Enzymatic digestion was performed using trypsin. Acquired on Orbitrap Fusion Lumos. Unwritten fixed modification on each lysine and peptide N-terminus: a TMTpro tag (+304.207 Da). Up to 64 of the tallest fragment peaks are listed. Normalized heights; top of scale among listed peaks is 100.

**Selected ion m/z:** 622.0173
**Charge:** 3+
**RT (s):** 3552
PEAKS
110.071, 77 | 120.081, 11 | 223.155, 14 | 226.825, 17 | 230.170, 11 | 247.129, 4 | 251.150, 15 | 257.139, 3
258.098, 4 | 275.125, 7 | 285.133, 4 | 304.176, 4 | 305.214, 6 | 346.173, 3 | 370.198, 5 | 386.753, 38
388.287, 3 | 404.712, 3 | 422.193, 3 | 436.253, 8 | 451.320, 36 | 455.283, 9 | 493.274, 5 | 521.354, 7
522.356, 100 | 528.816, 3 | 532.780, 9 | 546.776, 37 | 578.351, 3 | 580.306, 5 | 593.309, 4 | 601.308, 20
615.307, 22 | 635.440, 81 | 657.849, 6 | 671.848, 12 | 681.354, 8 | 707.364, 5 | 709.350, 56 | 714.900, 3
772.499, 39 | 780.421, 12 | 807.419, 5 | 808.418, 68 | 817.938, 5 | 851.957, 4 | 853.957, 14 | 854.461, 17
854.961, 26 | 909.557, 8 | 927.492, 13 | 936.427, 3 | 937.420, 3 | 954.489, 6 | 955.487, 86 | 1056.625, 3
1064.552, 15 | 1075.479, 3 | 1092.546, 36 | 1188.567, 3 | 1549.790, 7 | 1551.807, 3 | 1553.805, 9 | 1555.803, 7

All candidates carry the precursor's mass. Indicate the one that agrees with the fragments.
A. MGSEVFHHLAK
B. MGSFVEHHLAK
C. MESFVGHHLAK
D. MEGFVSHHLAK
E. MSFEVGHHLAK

Answer: A
Tally of matched b and y ions: 22 for A, 17 for B, 15 for C, 15 for D and 15 for E.

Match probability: 99%
Annotated peaks: 451.32 [y1], 522.36 [y2], 635.44 [y3], 772.50 [y4], 386.75 [y4 2+], 909.56 [y5], 455.28 [y5 2+], 1056.63 [y6], 528.82 [y6 2+], 578.35 [y7 2+], 714.90 [y10 2+], 436.25 [b1], 493.27 [b2], 580.31 [b3], 709.35 [b4], 808.42 [b5], 955.49 [b6], 1092.55 [b7], 546.78 [b7 2+], 615.31 [b8 2+], 671.85 [b9 2+], 707.36 [b10 2+], 681.35 [a4], 780.42 [a5], 927.49 [a6], 1064.55 [a7], 223.16 [internal HL-CO], 247.13 [internal HH-CO], 251.15 [internal HL], 257.14 [internal FH-CO], 275.13 [internal HH], 285.13 [internal FH], 422.19 [internal FHH], 110.07 [imm(H)], 120.08 [imm(F)], 305.21 [cleaved tag]